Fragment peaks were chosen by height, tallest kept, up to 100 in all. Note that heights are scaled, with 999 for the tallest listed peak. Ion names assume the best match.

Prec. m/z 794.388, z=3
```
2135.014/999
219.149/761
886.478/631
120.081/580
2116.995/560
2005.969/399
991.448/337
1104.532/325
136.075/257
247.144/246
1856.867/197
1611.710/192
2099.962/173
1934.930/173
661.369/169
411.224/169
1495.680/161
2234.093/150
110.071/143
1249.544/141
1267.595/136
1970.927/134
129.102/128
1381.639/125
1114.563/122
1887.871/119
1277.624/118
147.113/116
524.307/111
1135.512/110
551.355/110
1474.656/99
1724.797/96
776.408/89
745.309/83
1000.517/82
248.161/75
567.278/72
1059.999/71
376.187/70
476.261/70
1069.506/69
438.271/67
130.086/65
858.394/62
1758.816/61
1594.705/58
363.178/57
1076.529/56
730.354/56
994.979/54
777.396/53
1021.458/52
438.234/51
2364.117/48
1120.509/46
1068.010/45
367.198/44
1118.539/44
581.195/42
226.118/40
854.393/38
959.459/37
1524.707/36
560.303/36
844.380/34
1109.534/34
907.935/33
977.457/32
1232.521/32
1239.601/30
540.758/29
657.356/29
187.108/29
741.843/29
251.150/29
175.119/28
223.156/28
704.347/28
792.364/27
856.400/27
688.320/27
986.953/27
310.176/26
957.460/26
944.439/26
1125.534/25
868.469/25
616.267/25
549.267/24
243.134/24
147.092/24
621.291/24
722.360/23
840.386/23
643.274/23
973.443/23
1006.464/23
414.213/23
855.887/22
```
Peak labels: 110.071 [imm H]; 120.081 [imm F]; 129.102 [y1-H2O]; 130.086 [y1-NH3]; 136.075 [imm Y]; 147.113 [y1]; 219.149 [a2]; 223.156 [int HI-CO]; 226.118 [int PQ]; 247.144 [b2]; 248.161 [y2]; 251.150 [int HI]; 363.178 [int PQH]; 376.187 [b3]; 411.224 [y3]; 414.213 [int HIY]; 476.261 [int PQHI]; 524.307 [y4]; 549.267 [y9-NH3(2+)]; 661.369 [y5]; 868.469 [y7-H2O]; 886.478 [y7]; 959.459 [y16-NH3(2+)]; 973.443 [b9-H2O]; 977.457 [b17-NH3(2+)]; 991.448 [b9]; 994.979 [y17-NH3(2+)]; 1000.517 [y8]; 1068.010 [y18(2+)]; 1076.529 [a10]; 1104.532 [b10]; 1114.563 [y9]; 1239.601 [a11]; 1267.595 [b11]; 1277.624 [y10]; 1381.639 [b12]; 1495.680 [b13]; 1934.930 [y16]; 1970.927 [b17]; 2005.969 [y17]; 2135.014 [y18]; 2234.093 [y19]
Proposed sequence: FVEAGTRDDIYNNPQHIYTK (confidence 0.99)
Modifications: none | Calculated mass: 2380.1448 Da | Bonds covered: 14 of 19 | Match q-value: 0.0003 | Measured neutral mass: 2380.142 Da | Order not shown by the fragments: G5-D9, P14-Q15

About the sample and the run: The sample was digested using trypsin. Data were collected on Orbitrap Exploris 480.